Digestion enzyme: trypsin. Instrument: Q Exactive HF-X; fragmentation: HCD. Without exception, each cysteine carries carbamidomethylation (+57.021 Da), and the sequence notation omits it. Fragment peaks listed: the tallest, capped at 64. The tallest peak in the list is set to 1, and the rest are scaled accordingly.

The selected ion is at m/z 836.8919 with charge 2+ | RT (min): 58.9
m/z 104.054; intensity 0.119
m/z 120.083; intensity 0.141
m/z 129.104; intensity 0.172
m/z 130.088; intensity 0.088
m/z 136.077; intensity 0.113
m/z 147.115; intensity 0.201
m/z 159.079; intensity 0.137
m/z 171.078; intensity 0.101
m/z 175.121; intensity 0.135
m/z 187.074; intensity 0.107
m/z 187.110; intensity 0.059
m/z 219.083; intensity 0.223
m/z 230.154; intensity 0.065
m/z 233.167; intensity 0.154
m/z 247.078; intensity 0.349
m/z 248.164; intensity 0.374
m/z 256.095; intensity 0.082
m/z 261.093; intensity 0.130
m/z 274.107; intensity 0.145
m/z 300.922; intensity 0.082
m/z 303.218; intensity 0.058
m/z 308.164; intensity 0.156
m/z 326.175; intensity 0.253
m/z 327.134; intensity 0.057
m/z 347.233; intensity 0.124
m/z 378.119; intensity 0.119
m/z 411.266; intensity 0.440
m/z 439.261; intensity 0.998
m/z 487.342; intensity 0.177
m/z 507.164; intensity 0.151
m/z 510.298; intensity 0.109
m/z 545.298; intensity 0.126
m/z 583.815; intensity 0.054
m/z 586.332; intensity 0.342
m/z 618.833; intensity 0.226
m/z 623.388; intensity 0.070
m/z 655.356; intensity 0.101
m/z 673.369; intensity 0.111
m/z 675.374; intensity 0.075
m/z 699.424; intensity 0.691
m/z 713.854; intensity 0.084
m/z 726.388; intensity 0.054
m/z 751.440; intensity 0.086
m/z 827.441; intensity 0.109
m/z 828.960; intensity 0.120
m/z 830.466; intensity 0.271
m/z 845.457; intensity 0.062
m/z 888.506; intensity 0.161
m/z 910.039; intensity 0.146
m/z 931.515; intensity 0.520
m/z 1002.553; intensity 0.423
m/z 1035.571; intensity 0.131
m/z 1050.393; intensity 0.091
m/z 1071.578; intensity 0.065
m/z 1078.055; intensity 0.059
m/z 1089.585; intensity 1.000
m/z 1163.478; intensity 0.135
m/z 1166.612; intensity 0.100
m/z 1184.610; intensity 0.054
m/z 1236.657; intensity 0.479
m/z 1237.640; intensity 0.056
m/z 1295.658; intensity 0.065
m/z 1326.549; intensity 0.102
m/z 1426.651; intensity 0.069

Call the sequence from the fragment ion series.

For precursor m/z 836.8919 and charge 2+: neutral mass 1671.769 Da.

y ions in order from the C-terminus, measured from water plus a proton (19.018):
y1 147.115: +128.097 = K
y2 248.164: +101.049 = T
y3 347.233: +99.069 = V
y4 510.298: +163.065 = Y
y5 623.388: +113.090 = L/I
y6 751.440: +128.052 = Q
y7 888.506: +137.066 = H
y8 1035.571: +147.065 = F
y9 1166.612: +131.041 = M
y10 1295.658: +129.046 = E
The whole peptide (MH+) lies 377.12 above the last y ion, matching an open gap

b series, N-terminal residue first, counted from a proton (1.007):
b2 247.078: +246.071 = a gap, perhaps D + M
b3 378.119: +131.041 = M
b4 507.164: +129.045 = E
b ion 1050.393: +543.229 = an open gap
b ion 1163.478: +113.085 = L/I
b ion 1326.549: +163.071 = Y
End of the b ladder to MH+ - H2O: 328.22 = an open gap

Reading, N- to C-terminus: <246.071>MEMFHQLYVTK (unresolved stretches are given as masses). L = Leu or Ile.

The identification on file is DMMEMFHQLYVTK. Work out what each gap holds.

The gap of 246.071 is DM, calculated 246.067.
Whole peptide: calculated 1671.746 Da, measured 1671.769.

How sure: near certain
Annotation: 104.054 is Imm-M; 120.083 is Imm-F; 129.104 is y1-H2O; 130.088 is y1-NH3; 136.077 is Imm-Y; 147.115 is y1; 219.083 is a2; 230.154 is y2-H2O; 247.078 is b2; 248.164 is y2; 347.233 is y3; 378.119 is b3; 507.164 is b4; 510.298 is y4; 583.815 is y9++; 623.388 is y5; 713.854 is y11++; 751.440 is y6; 888.506 is y7; 1035.571 is y8; 1050.393 is b8; 1163.478 is b9; 1166.612 is y9; 1295.658 is y10; 1326.549 is b10